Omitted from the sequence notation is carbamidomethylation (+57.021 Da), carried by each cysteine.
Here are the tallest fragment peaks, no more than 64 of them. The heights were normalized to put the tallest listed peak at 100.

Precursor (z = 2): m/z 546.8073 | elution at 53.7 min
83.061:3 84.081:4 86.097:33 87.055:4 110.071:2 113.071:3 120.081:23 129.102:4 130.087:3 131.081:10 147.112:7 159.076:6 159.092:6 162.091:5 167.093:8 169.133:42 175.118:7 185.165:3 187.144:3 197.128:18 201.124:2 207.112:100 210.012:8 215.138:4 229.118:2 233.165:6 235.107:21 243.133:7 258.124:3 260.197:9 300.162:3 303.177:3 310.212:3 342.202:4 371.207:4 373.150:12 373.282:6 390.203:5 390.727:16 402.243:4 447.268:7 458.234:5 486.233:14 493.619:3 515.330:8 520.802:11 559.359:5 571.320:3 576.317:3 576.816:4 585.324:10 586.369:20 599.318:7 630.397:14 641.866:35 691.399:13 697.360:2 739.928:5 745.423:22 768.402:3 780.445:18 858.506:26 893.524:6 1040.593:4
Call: SFLDAWLLK
Probability: 99%
Modified residues: none
Molecular formula: C54H81N11O13
Explained intensity: 48%
Residues whose order the peaks leave open: S1-F2
Assigned peaks: [(207.112, "a2"), (86.097, "imm(L/I)"), (858.506, "y7"), (120.081, "imm(F)"), (745.423, "y6"), (235.107, "b2"), (630.397, "y5"), (486.233, "int. LDAW"), (373.150, "int. DAW"), (260.197, "y2"), (147.112, "y1"), (373.282, "y3"), (159.092, "imm(W)"), (559.359, "y4"), (129.102, "y1-H2O"), (84.081, "imm(K-NH3)"), (371.207, "int. AWL"), (130.087, "y1-NH3"), (258.124, "int. AW"), (229.118, "int. LD"), (201.124, "int. LD-CO")]

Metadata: Organism(s): Toxoplasma gondii GT1. Conditions of this sample: material: tachyzoites. Enzyme used for proteolysis: trypsin. The spectra were recorded on Q Exactive.